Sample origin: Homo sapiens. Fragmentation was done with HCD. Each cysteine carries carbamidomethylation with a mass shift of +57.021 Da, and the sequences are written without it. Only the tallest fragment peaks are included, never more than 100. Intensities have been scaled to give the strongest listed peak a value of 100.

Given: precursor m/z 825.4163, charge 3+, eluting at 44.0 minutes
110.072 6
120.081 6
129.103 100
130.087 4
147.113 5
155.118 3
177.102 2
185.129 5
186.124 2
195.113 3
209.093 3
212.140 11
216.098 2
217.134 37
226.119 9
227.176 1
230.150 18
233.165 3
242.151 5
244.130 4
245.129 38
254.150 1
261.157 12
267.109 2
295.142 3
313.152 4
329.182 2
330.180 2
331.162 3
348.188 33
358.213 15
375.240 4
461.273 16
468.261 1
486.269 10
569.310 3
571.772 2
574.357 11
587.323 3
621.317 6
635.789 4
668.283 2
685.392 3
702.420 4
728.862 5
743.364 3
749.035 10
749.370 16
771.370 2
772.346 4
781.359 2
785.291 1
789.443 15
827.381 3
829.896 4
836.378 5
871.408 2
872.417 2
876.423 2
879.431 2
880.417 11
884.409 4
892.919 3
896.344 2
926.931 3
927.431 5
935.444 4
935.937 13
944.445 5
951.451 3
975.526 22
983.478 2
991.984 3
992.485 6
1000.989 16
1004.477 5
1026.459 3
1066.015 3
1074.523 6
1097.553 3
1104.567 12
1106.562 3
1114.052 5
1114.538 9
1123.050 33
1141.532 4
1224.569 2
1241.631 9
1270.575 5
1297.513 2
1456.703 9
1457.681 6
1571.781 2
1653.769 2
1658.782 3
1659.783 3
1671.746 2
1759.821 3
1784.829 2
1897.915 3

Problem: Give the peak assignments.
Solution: y1 147.113; y2 261.157; y3 348.188; y4 461.273; y5 574.357; y6 702.420; y7 789.443; y8 975.526; y9 1104.567; y10 1241.631; y10++ 621.317; y12 1456.703; y12++ 728.862; y14 1658.782; y14++ 829.896; y15 1759.821; y15++ 880.417; y16++ 944.445; y17++ 1000.989; y18++ 1074.523; y19++ 1123.050; y19+++ 749.035; b2 230.150; b6++ 358.213; y1-H2O 129.103; y1-NH3 130.087; y2-NH3 244.130; y3-H2O 330.180; y3-NH3 331.162; y6-NH3 685.392; y15-H2O++ 871.408; y16-H2O++ 935.444; y16-NH3++ 935.937; y17-H2O++ 991.984; y17-NH3++ 992.485; y18-NH3++ 1066.015; y19-H2O++ 1114.052; y19-NH3++ 1114.538; b2-H2O 212.140; int(SQ) 216.098; int(PF-CO) 217.134; int(LL) 227.176; int(LQ) 242.151; int(PF) 245.129; int(HE) 267.109; int(SQL) 329.182; int(PFLQ) 486.269; int(PFLQT) 587.323; imm. H 110.072; imm. F 120.081; y19+++ iso1 749.370; y14 iso1 1659.783

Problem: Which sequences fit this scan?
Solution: TKPFLQTSDSQHEWSQLLSNK (confident)